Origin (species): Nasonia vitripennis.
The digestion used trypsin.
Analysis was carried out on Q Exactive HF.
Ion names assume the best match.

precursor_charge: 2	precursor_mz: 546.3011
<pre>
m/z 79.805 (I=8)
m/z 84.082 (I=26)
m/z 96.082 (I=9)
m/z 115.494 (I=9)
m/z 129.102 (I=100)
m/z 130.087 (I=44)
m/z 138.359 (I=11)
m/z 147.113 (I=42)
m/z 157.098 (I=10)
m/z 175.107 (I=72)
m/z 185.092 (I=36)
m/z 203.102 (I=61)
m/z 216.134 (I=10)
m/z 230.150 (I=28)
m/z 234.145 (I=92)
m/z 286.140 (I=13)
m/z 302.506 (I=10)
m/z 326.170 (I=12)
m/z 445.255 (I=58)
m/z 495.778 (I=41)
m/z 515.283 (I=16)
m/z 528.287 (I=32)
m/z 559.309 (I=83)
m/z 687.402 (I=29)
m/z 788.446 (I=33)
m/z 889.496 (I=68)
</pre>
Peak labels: imm. K-NH3 (84.082); y1-H2O (129.102); y1-NH3 (130.087); y1 (147.113); a2 (175.107); b2-H2O (185.092); b2 (203.102); y2-H2O (216.134); int(TK) (230.150); y2 (234.145); b3-H2O (286.140); int(PVE) (326.170); y8 2+ (445.255); y9 2+ (495.778); b5-H2O (515.283); y5 (559.309); y6 (687.402); y7 (788.446); y8 (889.496)
Match: TTTTKPVESK
Assignment confidence: 0.99
Modified residues: none
Elemental formula: C46H82N12O18
Theoretical neutral mass: 1090.5870 Da
Matched intensity: 91%
Bond coverage: 7 of 9
Protein match: Strictosidine synthase conserved region domain-containing protein (100118395, A0A7M7G615)
Protein positions: 508-517
Protein's organism: Nasonia vitripennis
Observed mass: 1090.588 Da